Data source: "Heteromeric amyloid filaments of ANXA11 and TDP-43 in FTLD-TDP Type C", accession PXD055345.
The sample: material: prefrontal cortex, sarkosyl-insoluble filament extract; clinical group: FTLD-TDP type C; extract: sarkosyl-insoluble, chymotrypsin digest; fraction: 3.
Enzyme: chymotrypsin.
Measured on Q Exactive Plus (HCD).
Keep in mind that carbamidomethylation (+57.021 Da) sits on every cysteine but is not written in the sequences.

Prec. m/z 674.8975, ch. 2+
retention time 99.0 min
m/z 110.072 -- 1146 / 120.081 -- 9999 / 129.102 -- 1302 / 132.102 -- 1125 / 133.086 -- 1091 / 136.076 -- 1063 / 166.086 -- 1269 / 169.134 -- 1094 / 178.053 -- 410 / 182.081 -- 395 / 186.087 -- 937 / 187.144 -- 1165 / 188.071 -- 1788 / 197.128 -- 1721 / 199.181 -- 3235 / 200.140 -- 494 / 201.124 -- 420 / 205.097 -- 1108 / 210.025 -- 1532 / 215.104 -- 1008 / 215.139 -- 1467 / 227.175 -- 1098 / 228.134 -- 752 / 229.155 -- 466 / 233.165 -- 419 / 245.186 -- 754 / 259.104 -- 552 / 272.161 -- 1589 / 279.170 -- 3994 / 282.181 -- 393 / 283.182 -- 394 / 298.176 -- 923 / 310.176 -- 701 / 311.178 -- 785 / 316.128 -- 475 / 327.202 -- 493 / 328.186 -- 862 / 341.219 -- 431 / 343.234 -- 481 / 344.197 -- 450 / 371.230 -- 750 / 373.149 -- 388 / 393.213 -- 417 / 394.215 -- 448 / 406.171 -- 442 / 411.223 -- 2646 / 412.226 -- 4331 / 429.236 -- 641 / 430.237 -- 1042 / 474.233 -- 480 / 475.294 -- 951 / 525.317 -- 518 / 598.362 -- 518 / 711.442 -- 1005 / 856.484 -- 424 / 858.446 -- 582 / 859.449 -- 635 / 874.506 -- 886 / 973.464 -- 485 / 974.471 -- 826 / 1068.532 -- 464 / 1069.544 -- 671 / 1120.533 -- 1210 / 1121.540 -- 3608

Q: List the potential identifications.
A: TGLVIGGLYPVFL
How sure: 0.98
Competing matches: nothing close

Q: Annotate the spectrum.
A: 132.102 is y1; 279.170 is y2; 475.294 is y4; 272.161 is b3; 371.230 is b4; 598.362 is b7; 711.442 is b8; 874.506 is b9; 856.484 is b9-H2O; 343.234 is a4; 228.134 is internal IGG; 327.202 is internal VIGG; 341.219 is internal IGGL; 344.197 is internal PVF; 120.081 is immonium F; 136.076 is immonium Y

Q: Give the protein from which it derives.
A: Transmembrane protein 126A (TMEM126A, Q9H061), residues 109 to 121.

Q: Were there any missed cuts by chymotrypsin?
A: 3 altogether: after L3, L8 and F12.

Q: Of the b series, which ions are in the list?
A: b3, b4, b7, b8 and b9.